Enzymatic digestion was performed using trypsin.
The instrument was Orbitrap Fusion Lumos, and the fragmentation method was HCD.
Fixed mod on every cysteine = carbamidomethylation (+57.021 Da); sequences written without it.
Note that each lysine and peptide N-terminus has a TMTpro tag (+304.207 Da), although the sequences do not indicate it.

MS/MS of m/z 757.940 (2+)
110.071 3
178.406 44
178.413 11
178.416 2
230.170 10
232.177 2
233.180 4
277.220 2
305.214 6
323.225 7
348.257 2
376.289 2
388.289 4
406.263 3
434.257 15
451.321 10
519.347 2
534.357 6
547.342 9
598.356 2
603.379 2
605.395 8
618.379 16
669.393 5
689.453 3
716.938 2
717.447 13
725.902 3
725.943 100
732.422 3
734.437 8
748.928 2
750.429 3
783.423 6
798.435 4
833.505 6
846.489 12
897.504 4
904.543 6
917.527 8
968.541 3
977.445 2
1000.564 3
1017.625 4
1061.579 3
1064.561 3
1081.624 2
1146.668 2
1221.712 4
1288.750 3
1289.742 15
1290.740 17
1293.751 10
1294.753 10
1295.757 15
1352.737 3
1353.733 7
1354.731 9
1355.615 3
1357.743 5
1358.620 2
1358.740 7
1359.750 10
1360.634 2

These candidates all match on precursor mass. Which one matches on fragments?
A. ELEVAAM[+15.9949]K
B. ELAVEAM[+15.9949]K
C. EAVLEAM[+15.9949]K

B, peptide ELAVEAM[+15.9949]K. Matched b and y ions per candidate: 10 for A, 14 for B and 10 for C.

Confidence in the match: 99%
Ion assignments:
305.214 cleaved tag
406.263 a1
434.257 b1
451.321 y1
519.347 a2
534.357 y2-CH4SO
547.342 b2
598.356 y2
605.395 y3-CH4SO
618.379 b3
669.393 y3
689.453 a4
717.447 b4
725.943 p-CH4SO++
734.437 y4-CH4SO
798.435 y4
833.505 y5-CH4SO
846.489 b5
897.504 y5
904.543 y6-CH4SO
917.527 b6
968.541 y6
1000.564 b7-CH4SO
1017.625 y7-CH4SO
1064.561 b7
1081.624 y7